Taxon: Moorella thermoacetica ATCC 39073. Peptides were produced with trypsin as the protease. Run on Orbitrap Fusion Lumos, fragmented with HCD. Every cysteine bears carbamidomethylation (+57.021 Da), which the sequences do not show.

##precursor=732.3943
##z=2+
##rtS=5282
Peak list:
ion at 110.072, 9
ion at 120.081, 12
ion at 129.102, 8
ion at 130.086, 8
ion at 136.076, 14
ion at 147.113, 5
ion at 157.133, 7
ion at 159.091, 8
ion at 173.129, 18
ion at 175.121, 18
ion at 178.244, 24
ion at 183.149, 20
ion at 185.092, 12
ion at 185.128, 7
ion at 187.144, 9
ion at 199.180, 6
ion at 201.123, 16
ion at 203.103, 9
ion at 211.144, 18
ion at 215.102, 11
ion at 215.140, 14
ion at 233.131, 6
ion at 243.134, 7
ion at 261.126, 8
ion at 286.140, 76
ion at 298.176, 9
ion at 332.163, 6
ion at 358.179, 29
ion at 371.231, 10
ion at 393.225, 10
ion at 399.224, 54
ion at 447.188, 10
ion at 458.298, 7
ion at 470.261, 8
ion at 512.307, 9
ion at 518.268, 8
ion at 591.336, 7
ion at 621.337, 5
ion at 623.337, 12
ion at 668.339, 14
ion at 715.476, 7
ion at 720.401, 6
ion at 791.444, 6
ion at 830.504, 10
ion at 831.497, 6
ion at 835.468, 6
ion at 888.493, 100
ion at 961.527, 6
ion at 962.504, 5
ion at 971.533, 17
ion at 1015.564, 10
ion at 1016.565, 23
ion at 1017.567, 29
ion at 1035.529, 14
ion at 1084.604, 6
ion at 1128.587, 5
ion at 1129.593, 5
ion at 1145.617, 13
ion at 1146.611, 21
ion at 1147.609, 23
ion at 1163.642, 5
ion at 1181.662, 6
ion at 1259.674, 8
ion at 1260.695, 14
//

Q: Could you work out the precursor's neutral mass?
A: Computed: 1462.774 Da. Method: (m/z − 1.00728) × 2.

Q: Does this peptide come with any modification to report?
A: Yes. To be listed: oxidation on M5.

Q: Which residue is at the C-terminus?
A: Arginine, i.e. R.

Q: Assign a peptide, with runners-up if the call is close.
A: FAPIM(ox)PAVIDFAR
Est. probability: 90%

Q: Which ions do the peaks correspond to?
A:
ion	m/z
y(8)	888.493
internal AVID	399.224
internal PIM(ox)	358.179
y(1)	175.121
y(9)-CH4SO	971.533
y(9)	1035.529
immonium F	120.081
y(11)++	623.337
y(3)	393.225
y(9)++	518.268
y(11)-CH4SO++	591.336
y(6)	720.401
y(11)-CH4SO	1181.662
y(7)	791.444
y(5)	621.337